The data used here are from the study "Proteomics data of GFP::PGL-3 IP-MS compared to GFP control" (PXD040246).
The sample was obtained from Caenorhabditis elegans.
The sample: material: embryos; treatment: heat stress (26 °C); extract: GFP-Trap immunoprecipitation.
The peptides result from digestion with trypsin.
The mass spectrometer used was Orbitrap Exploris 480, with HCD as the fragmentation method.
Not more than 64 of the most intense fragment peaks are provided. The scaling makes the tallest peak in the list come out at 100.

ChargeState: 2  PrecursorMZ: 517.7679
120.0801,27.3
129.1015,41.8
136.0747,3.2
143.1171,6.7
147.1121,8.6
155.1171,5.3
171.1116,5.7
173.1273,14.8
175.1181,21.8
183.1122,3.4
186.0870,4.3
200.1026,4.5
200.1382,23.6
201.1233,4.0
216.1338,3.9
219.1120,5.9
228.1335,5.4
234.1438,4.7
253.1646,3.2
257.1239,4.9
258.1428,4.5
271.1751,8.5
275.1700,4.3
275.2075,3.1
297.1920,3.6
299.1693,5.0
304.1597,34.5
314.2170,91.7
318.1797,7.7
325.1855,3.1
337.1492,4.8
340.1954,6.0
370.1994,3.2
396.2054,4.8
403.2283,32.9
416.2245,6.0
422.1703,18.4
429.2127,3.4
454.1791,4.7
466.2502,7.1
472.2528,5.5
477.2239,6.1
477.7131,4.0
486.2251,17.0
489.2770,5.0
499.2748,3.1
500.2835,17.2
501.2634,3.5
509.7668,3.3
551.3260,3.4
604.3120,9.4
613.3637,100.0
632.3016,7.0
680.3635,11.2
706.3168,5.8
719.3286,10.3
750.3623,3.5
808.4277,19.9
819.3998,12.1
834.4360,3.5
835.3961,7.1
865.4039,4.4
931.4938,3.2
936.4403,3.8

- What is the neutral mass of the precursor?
  1033.521 Da, obtained as 2 × (m/z − 1.00728).

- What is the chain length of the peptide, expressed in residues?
  Length: 9 residues.

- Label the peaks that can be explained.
  175.1181,y1 +R
304.1597,y2 +E
403.2283,y3 +V
613.3637,y5 +PI
835.3961,y7 +AC[Trioxidation]
200.1382,b2 +KA
271.1751,b3 +A
422.1703,b4 +C[Trioxidation]
632.3016,b6 +PI
183.1122,b2-NH3
253.1646,b3-H2O
604.3120,a6

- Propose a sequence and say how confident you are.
  KAAC[Trioxidation]PIVER
Estimated confidence: highly likely
Competing matches: none close

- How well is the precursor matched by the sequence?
  Error in ppm: -1.3 (calculated m/z 517.7686).

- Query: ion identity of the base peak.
  m/z 613.3637, ion y5, the last 5 residues (PIVER), charge 1+.

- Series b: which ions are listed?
  b2, b3, b4 and b6.